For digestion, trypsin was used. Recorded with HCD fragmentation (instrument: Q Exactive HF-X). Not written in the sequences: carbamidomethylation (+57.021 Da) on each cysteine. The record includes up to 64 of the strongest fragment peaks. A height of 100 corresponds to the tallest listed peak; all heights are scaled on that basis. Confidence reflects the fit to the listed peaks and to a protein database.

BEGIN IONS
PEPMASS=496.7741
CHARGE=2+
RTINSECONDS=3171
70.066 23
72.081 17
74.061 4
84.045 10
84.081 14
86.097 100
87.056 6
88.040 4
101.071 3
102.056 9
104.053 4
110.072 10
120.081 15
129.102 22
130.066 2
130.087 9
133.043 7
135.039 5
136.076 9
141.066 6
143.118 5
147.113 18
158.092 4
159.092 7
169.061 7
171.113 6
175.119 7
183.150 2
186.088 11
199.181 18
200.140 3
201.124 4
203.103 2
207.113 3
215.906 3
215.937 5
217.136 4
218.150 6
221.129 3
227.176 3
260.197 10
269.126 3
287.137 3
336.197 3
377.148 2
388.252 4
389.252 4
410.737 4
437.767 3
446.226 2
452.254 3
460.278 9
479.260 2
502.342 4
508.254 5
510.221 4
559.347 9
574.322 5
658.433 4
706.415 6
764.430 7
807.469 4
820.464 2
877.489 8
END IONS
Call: ANTFVAQ[+0.9840]LK (0.80) / ANTFVAELK (0.15)
The fragments do not clearly separate these candidates.
Observed mass: 991.534 Da
Marked peaks, taking the likeliest candidate:
86.097: imm L/I
129.102: y1-H2O
147.113: y1
72.081: imm V
120.081: imm F
84.081: imm K-NH3
186.088: b2
260.197: y2
559.347: y5
130.087: y1-NH3
460.278: y4
169.061: b2-NH3
171.113: int VA
87.056: imm N
706.415: y6
143.118: int VA-CO
807.469: y7
158.092: a2
74.061: imm T
287.137: b3
452.254: y8-H2O^2
269.126: b3-H2O